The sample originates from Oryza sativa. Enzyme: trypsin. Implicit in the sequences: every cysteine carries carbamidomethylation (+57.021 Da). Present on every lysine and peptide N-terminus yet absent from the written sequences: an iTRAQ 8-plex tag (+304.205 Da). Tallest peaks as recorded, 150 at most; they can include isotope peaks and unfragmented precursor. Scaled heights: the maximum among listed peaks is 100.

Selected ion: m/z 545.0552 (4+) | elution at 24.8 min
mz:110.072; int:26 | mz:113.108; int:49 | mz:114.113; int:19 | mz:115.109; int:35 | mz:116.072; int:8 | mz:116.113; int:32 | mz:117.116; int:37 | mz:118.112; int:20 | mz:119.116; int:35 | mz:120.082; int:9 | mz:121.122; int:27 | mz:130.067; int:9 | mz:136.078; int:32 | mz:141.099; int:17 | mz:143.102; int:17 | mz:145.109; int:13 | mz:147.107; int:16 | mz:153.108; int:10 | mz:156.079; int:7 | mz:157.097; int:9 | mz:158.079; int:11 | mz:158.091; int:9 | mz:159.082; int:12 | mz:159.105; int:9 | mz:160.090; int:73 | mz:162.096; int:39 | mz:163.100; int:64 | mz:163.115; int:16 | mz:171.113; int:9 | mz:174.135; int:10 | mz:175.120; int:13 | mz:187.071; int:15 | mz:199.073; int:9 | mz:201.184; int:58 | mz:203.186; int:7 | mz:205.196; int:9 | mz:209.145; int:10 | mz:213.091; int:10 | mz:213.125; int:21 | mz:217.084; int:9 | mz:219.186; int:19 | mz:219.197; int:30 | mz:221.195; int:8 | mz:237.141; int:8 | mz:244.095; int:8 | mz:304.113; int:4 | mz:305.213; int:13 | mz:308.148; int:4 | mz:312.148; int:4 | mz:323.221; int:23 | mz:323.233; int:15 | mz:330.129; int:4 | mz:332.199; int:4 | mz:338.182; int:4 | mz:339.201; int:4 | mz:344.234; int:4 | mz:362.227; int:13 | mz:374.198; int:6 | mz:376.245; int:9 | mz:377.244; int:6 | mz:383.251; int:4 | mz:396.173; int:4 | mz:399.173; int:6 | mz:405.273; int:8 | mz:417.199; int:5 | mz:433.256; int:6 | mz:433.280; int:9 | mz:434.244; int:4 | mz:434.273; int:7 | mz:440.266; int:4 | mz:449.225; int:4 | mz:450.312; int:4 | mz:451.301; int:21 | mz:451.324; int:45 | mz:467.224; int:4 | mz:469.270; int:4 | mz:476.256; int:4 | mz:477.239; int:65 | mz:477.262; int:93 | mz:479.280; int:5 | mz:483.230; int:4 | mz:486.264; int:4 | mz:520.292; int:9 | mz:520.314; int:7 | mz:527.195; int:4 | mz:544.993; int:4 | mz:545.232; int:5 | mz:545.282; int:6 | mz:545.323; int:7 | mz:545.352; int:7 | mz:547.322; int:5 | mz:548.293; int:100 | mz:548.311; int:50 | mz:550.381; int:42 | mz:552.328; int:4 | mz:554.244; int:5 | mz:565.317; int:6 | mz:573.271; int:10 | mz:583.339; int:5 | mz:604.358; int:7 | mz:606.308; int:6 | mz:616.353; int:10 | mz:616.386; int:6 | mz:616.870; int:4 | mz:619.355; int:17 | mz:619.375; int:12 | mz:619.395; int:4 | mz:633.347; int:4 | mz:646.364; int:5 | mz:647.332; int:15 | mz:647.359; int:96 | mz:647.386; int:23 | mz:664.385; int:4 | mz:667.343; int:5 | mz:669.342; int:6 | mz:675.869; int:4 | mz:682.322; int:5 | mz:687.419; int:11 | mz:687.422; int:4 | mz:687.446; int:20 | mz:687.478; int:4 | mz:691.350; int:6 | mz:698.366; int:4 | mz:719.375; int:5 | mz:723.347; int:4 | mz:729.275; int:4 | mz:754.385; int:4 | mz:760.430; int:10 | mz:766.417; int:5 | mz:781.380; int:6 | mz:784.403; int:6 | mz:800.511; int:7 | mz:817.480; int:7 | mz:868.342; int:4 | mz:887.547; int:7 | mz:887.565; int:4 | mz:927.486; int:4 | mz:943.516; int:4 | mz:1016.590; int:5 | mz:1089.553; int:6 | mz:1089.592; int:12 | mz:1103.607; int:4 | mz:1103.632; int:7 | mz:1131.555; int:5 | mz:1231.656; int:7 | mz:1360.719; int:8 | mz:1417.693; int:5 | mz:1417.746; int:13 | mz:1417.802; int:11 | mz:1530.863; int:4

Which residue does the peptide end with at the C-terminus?
The residue is lysine (K).

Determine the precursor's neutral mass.
Result 2176.192 Da; calc: (m/z − 1.00728) × 4.

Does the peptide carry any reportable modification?
Modifications to report: none.

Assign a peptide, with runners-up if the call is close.
* GDAVLGEGASESLHVK 0.99

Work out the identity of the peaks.
imm. H = 110.07, reporter = 113.11, reporter = 114.11, reporter = 115.11, reporter = 116.11, reporter = 117.12, reporter = 118.11, reporter = 119.12, reporter = 121.12, internal SES = 304.11, internal SLH = 338.18, b1 = 362.23, y1 = 451.32, internal ESLH = 467.22, b2 = 477.26, a3 = 520.29, b3 = 548.29, y2 = 550.38, y7++ = 552.33, y9++ = 616.35, b4 = 647.36, y3 = 687.45, b5 = 760.43, y4 = 800.51, b6 = 817.48, y5 = 887.55, y6 = 1016.59, y7 = 1103.63, y10 = 1360.72, y11 = 1417.75

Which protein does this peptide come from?
Fructose-bisphosphate aldolase 1, cytoplasmic (FBA1, P17784), residues 339 to 354; the same sequence is also encoded elsewhere (other genes: 1).

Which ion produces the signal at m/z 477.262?
You are looking at b2 at m/z 477.262, which corresponds to the first 2 residues (GD), charge 1+.

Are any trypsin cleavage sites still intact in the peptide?
No, none.

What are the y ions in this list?
y1, y2, y3, y4, y5, y6, y7, y9, y10 and y11.